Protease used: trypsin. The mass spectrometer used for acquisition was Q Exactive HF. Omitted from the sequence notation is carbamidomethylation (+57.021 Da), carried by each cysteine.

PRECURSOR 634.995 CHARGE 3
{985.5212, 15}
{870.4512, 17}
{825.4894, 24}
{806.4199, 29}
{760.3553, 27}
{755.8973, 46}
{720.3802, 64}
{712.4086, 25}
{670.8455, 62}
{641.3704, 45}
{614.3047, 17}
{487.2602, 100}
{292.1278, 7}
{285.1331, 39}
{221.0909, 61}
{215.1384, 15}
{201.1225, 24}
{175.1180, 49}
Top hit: YGATAVLVRPDGTDGPSAR
ID confidence: 99%
PTMs: none; Precursor neutral mass: 1901.963 Da; Order not shown by the fragments: V8-D11, G12-D14, G15-A18
Peak identities:
y1	175.12
y5	487.26
y8	760.36
y12++	614.30
y13++	670.85
y14++	720.38
y15++	755.90
y16++	806.42
y18++	870.45
b2	221.09
b3	292.13